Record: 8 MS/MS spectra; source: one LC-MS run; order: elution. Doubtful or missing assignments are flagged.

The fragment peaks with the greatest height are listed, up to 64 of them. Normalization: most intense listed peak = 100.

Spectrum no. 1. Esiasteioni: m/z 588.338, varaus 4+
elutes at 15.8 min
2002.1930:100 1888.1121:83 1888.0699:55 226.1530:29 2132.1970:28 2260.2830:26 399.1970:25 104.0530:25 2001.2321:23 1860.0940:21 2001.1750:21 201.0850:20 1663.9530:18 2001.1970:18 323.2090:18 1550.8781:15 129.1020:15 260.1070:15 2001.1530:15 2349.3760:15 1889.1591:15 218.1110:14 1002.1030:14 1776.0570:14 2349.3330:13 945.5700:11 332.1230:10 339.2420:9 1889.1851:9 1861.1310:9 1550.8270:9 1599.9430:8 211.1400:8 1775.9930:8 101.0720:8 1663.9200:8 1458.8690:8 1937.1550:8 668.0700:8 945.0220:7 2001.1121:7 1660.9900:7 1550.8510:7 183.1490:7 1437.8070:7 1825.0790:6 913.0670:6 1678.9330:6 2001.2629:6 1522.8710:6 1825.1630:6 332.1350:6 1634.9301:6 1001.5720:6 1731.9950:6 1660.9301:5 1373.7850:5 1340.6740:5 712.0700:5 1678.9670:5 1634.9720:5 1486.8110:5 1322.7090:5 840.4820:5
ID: LPKPPKPVSKM[+15.9949]RMATPLLMQA
Est. probability: 0.45
Not ruled out: LPKPPKPVSKMRM[+15.9949]ATPLLMQA (0.45)
From protein: HLA class II histocompatibility antigen gamma chain (CD74, P04233); Location: 97-117
Peak assignments under the best match:
218.1110 y2
211.1400 b2
339.2420 b3
1678.9330 b15
1775.9930 b16
1889.1591 b17
945.0220 b17++
2002.1930 b18
1001.5720 b18++
668.0700 b18+++
201.0850 y2-NH3
332.1230 y3-NH3
1660.9301 b15-H2O
1825.0790 b17-CH4SO
183.1490 a2
323.2090 int(PKP)
101.0720 Imm-Q
104.0530 Imm-M

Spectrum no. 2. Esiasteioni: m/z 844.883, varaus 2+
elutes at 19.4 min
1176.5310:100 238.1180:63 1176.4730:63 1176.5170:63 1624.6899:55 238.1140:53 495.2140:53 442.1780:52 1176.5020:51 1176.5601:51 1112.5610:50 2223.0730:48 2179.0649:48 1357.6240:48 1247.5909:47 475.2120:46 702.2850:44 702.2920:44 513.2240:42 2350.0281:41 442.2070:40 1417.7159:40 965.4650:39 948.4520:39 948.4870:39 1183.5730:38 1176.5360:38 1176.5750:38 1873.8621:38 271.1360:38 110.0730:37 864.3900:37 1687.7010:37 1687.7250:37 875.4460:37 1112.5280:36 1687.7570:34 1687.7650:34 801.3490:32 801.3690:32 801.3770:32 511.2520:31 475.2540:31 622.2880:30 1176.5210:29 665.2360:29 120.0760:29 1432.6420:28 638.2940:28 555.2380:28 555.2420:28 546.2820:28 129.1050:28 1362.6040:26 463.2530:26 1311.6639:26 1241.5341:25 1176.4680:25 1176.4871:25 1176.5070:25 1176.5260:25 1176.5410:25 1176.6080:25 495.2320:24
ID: APSADAPMFVM[+15.9949]GVNHE
Est. probability: 0.90
Not ruled out: none
Bond coverage: 7 of 15; From protein: Glyceraldehyde-3-phosphate dehydrogenase (GAPDH, P04406); Location: 123-138
Peak assignments:
555.2420 y5
702.2850 y6
801.3490 y7
948.4520 y8
1176.5170 y10
1247.5909 y11
1362.6040 y12
442.2070 b5
513.2240 b6
638.2940 y6-CH4SO
1112.5280 y10-CH4SO
238.1180 b3-H2O
495.2140 b6-H2O
271.1360 int(GVN)
110.0730 Imm-H

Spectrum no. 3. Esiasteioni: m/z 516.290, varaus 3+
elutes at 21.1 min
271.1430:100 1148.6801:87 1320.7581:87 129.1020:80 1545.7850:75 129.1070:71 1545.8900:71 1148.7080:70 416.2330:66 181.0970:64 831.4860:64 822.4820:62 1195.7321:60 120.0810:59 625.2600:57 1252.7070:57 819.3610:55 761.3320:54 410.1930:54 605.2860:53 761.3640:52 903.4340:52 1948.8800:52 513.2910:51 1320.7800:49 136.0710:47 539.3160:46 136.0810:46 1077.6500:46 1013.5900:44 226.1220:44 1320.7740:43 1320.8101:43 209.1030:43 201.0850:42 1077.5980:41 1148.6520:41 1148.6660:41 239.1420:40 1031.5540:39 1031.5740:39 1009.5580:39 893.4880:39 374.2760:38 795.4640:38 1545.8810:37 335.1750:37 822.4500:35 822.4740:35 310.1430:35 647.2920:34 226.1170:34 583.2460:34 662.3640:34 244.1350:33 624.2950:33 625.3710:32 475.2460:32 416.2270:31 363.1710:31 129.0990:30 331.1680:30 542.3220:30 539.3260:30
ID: EPTAAAIAYGLDKKV
Est. probability: 0.90
Not ruled out: none
Bond coverage: 6 of 14; From protein: Heat shock cognate 71 kDa protein (HSPA8, P11142); Location: 175-189
Peak assignments:
374.2760 y3
822.4740 y7
893.4880 y8
1077.6500 y10
539.3160 y10++
1148.6660 y11
1320.7581 y13
310.1430 b3-H2O

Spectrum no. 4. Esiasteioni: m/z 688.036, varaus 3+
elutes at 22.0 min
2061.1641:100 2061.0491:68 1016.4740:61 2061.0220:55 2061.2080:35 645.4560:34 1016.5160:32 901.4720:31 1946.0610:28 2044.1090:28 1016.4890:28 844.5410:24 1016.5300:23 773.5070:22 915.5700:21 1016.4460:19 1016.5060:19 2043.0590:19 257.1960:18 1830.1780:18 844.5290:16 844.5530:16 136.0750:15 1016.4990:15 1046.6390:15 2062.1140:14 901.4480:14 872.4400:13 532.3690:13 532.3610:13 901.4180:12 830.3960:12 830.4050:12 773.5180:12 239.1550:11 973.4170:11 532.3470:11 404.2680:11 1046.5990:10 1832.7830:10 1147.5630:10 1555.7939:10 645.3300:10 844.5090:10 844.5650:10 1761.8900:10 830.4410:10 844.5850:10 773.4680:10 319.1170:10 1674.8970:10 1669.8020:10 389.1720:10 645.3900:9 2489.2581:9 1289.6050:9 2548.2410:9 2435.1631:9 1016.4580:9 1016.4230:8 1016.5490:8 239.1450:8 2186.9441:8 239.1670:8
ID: DLRSWTAADMAAQITKRK
Est. probability: 0.90
Not ruled out: none
Bond coverage: 8 of 17
Peak assignments:
532.3610 y4
645.4560 y5
773.5070 y6
844.5410 y7
915.5700 y8
1046.5990 y9
830.4050 b7
901.4480 b8
1016.4740 b9
1147.5630 b10
1289.6050 b12
645.3300 b12++
830.4410 y15-H2O++
2062.1140 precursor

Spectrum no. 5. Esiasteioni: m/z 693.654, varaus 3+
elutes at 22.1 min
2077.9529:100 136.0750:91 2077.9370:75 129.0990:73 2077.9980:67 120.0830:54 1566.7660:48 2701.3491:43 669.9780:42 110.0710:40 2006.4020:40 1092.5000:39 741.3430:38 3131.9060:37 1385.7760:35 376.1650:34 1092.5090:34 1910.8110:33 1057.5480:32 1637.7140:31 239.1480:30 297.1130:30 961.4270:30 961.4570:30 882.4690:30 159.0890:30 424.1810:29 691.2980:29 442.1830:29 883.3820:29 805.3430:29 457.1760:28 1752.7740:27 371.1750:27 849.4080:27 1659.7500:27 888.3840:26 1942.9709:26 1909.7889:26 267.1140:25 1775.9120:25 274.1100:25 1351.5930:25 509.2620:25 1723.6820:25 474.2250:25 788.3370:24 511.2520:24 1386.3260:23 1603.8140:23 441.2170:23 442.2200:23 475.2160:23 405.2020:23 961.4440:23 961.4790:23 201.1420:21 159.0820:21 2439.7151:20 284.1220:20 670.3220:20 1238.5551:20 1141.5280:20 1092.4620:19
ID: APSADAPMFVMGVNHEKYD
Est. probability: 0.99
Not ruled out: none
Bond coverage: 11 of 18; From protein: Glyceraldehyde-3-phosphate dehydrogenase (GAPDH, P04406); Location: 123-141
Peak assignments:
297.1130 y2
691.2980 y5
805.3430 y6
961.4440 y8
1092.4620 y9
1566.7660 y13
1637.7140 y14
1752.7740 y15
1910.8110 y17
442.1830 b5
741.3430 b8
888.3840 b9
788.3370 y6-NH3
424.1810 b5-H2O
883.3820 b17-NH3++
284.1220 int(DAP)
376.1650 int(PMF)
110.0710 Imm-H
120.0830 Imm-F
136.0750 Imm-Y

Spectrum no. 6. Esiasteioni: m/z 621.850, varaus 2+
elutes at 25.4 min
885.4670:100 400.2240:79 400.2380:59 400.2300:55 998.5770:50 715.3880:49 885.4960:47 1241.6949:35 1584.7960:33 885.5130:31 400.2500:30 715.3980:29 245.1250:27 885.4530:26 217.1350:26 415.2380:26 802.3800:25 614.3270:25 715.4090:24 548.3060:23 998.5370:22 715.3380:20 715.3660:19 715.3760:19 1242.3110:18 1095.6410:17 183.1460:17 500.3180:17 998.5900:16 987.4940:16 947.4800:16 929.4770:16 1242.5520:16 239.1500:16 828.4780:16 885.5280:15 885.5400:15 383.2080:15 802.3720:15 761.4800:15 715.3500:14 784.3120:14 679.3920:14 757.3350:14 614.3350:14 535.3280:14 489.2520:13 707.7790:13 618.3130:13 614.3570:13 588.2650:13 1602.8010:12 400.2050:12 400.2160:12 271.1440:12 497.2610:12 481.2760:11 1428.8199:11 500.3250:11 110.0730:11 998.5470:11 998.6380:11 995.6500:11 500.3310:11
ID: FPIGITVDPARG
Est. probability: 0.99
Not ruled out: none
Bond coverage: 7 of 11; From protein: Low-density lipoprotein receptor-related protein 2 (LRP2, P98164); Location: 1872-1883
Peak assignments:
400.2300 y4
614.3270 y6
715.3760 y7
828.4780 y8
885.4670 y9
998.5770 y10
1095.6410 y11
548.3060 y11++
245.1250 b2
415.2380 b4
383.2080 y4-NH3
497.2610 y5-H2O
217.1350 a2

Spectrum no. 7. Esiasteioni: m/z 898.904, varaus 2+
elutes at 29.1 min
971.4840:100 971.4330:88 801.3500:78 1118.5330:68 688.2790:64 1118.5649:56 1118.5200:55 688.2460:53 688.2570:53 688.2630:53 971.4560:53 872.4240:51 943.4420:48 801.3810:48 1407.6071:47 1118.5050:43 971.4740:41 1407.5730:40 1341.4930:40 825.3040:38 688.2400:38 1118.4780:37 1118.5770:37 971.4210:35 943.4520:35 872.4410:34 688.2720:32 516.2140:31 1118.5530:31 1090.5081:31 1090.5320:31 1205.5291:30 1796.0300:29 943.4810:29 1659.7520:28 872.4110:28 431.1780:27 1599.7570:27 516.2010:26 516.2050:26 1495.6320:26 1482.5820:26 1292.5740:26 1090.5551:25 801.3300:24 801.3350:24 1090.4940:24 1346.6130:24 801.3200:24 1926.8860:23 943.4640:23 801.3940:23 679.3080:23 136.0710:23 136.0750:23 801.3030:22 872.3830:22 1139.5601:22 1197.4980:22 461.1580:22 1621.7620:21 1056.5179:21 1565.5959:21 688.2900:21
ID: RDEDGDLVAFSSDEEL
Est. probability: 0.90
Not ruled out: none
Bond coverage: 8 of 15; From protein: Sequestosome-1 (SQSTM1, Q13501); Location: 68-83
Peak assignments:
516.2050 b4
688.2570 b6
801.3350 b7
971.4330 b9
1118.5050 b10
1205.5291 b11
1292.5740 b12
1407.6071 b13
943.4420 a9
1090.5081 a10

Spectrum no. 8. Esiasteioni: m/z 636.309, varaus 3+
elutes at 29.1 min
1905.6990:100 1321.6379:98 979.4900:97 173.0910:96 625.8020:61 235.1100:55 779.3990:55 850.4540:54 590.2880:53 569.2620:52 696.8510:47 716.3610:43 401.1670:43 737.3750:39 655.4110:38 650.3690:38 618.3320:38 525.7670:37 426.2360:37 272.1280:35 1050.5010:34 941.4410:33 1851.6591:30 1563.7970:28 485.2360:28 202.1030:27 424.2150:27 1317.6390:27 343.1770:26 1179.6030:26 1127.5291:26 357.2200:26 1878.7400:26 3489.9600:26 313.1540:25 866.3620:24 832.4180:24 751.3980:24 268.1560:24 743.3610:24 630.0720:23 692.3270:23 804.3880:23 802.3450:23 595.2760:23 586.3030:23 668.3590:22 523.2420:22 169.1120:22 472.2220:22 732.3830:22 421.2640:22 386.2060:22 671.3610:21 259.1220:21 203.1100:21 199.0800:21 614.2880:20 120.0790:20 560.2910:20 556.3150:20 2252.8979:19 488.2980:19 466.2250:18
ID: LPAEPAAEAEAEAAAAAAEPG
Est. probability: 0.90
Not ruled out: none
Bond coverage: 8 of 20; From protein: E3 ubiquitin-protein ligase RNF19B (RNF19B, Q6ZMZ0); Location: 80-100
Peak assignments:
173.0910 y2
586.3030 y7
650.3690 b7
779.3990 b8
850.4540 b9
979.4900 b10
1050.5010 b11
1179.6030 b12
1321.6379 b14
832.4180 b9-H2O
751.3980 a8
272.1280 int(AAE)
401.1670 int(AEAE)
569.2620 int(PAAEAE)

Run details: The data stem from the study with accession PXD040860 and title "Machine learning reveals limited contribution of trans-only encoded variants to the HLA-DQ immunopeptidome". Sample source (organism): Homo sapiens. Conditions of this sample: run type: fraction series; strain: IHW09075; material: HLA-homozygous B lymphoblastoid cells; medium: RPMI with 15% fetal bovine serum and sodium pyruvate; extract: HLA-DQ-bound peptides (SPVL3 antibody affinity eluate); fraction: RP-HPLC fraction 22. The analysis was done without digesting the sample with a protease. The mass spectrometer was TripleTOF 5600.